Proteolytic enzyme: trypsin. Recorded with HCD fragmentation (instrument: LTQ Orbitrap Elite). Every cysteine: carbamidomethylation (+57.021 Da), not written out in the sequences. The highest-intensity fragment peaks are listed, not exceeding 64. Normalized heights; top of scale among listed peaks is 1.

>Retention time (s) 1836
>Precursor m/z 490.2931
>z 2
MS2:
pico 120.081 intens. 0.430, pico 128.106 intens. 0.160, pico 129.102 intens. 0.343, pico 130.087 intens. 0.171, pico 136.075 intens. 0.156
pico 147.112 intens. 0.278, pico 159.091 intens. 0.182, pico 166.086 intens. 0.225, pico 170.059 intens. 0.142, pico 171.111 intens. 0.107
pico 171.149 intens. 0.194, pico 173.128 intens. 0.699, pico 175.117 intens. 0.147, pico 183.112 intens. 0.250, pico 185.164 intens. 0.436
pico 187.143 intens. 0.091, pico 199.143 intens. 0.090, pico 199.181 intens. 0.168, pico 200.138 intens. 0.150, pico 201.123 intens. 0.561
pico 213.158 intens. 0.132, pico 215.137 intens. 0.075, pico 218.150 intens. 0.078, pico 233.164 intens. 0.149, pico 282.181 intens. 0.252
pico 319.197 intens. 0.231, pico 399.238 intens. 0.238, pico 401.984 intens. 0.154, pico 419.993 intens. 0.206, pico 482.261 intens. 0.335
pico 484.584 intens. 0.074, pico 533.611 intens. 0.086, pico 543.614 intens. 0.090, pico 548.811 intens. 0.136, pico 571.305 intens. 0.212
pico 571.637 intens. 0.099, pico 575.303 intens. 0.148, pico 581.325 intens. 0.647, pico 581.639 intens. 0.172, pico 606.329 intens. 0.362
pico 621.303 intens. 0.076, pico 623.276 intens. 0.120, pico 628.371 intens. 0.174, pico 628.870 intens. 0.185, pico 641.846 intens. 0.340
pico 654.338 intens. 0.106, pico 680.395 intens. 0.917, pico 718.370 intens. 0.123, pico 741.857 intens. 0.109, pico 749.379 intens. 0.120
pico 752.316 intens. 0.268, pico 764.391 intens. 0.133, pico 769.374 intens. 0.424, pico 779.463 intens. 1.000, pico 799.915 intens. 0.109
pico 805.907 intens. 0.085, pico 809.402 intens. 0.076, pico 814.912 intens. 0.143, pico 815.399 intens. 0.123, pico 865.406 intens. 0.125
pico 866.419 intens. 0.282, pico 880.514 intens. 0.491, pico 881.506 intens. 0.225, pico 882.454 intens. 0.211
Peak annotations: y1 +K 147.11, y2 +A 218.15, y3 +T 319.20, y4 +Y 482.26, y5 +V 581.33, y6 +V 680.40, y7 +V 779.46, y8 +T 880.51, b2 +VT 201.12, y1-H2O 129.10, y1-NH3 130.09, y2-H2O 200.14, b2-H2O 183.11, b3-H2O 282.18, a2 173.13, internal-VV-CO 171.15, internal-VV 199.14, imm(Y) 136.08
ID: VTVVVYTAK, very strong
Elemental formula: C46H78N10O13
Calculated monoisotopic mass: 978.5750 Da
Error: -3.4 ppm
Residues whose order the peaks leave open: none